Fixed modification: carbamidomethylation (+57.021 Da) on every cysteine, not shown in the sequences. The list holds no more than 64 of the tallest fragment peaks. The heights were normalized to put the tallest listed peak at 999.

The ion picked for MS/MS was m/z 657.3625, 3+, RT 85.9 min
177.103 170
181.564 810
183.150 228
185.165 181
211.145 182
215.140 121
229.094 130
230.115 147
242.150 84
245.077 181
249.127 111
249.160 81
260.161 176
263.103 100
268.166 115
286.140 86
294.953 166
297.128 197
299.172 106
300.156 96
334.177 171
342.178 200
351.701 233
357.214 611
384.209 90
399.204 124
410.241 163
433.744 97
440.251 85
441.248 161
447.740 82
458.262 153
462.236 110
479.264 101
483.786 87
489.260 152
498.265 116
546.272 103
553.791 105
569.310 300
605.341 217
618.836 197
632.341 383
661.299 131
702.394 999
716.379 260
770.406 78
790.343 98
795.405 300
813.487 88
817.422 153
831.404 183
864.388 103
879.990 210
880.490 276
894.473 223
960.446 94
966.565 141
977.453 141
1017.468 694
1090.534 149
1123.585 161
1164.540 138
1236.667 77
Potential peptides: {"YK(+42.01)QK(+42.01)YVTQILYTPLQ": 0.85}
Elemental formula: C94H144N20O26 | Monoisotopic mass: 1969.0561 Da | Backbone bonds with an ion: 11 of 14 | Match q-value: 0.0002 | Protein's organism: Saccharomyces cerevisiae | Neutral mass: 1969.066 Da | Order taken from the database: Y1-K2, L10-Y11, L14-Q15
Annotation:
| m/z | ion |
|---|---|
| 260.161 | y2 |
| 357.214 | y3 |
| 458.262 | y4 |
| 334.177 | b2 |
| 462.236 | b3 |
| 632.341 | b4 |
| 795.405 | b5 |
| 894.473 | b6 |
| 447.740 | b6^2+ |
| 498.265 | b7^2+ |
| 1123.585 | b8 |
| 1236.667 | b9 |
| 618.836 | b9^2+ |
| 242.150 | y2-H2O |
| 440.251 | y4-H2O |
| 489.260 | b7-H2O^2+ |

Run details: Source organism: Saccharomyces cerevisiae. Experimental condition: material: cells; medium: medium lacking leucine and uracil. Enzyme used for proteolysis: trypsin. Run on Orbitrap Eclipse, fragmented with HCD.